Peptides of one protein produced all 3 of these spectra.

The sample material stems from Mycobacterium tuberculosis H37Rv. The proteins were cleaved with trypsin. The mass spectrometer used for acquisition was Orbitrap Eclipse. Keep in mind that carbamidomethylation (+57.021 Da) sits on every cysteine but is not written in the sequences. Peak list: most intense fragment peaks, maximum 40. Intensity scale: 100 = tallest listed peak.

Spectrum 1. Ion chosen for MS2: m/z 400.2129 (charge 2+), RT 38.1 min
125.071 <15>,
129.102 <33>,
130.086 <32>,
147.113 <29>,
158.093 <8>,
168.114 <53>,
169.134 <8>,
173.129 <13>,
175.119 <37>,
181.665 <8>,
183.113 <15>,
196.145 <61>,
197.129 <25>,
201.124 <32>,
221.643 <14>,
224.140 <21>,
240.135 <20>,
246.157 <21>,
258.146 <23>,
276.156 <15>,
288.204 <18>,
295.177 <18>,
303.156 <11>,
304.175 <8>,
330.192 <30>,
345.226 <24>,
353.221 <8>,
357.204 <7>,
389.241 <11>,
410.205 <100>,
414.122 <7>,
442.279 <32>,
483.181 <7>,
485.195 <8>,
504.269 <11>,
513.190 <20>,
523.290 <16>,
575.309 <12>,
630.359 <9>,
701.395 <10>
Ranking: {"[Gln->pyro-Glu]-QLADIEK": "near certain, 99%"}
Assignments:
- 147.113: y1
- 276.156: y2
- 389.241: y3
- 504.269: y4
- 575.309: y5
- 129.102: y1-H2O
- 130.086: y1-NH3
- 258.146: y2-H2O
- 197.129: a2

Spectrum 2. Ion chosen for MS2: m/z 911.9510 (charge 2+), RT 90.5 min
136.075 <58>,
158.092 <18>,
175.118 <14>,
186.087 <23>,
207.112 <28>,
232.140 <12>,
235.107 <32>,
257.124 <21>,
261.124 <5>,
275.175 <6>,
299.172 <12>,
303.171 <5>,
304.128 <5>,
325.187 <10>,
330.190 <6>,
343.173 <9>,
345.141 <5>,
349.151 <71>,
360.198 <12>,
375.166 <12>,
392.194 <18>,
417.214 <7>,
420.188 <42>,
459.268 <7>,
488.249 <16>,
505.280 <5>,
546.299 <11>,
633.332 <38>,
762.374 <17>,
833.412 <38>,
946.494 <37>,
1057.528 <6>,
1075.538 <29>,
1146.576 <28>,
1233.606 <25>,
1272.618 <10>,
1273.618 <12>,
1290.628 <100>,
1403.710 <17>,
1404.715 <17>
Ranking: {"YANAIGSAELAESSVQGR": "near certain, 99%"}
Assignments:
- 175.118: y1
- 232.140: y2
- 360.198: y3
- 459.268: y4
- 546.299: y5
- 633.332: y6
- 762.374: y7
- 833.412: y8
- 946.494: y9
- 1075.538: y10
- 1146.576: y11
- 1233.606: y12
- 1290.628: y13
- 1403.710: y14
- 235.107: b2
- 349.151: b3
- 420.188: b4
- 158.092: y1-NH3
- 343.173: y3-NH3
- 1057.528: y10-H2O
- 1272.618: y13-H2O
- 207.112: a2
- 392.194: a4
- 186.087: internal AN
- 257.124: internal ANA
- 299.172: internal NAI
- 345.141: internal GSAE
- 136.075: imm Y
- 1273.618: y13-H2O 13C
- 1404.715: y14 13C

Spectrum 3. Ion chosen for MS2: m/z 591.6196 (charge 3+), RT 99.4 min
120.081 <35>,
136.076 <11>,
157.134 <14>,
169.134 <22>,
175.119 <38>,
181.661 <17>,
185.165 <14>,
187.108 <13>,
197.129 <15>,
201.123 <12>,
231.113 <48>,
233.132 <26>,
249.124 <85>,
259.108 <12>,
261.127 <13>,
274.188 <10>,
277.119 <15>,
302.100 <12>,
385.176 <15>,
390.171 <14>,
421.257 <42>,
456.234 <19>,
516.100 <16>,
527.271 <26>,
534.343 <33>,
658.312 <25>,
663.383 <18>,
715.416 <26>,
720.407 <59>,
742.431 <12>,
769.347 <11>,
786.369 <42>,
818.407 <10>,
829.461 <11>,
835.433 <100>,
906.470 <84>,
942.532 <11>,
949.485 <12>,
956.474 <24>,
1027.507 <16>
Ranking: {"M[Oxidation]LEVEQAGIQMAGHSR": "near certain, 99%"}
Assignments:
- 175.119: y1
- 456.234: y4
- 527.271: y5
- 658.312: y6
- 786.369: y7
- 956.474: y9
- 1027.507: y10
- 261.127: b2
- 390.171: b3
- 769.347: y7-NH3
- 385.176: y7-NH3 2+
- 197.129: b2-CH4SO
- 233.132: a2

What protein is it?
PspA protein (pspA, P9WHP5).

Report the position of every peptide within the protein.
QLADIEK (65-71), YANAIGSAELAESSVQGR (197-214), MLEVEQAGIQMAGHSR (215-230).

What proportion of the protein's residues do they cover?
15% of the sequence (41 out of 270 residues).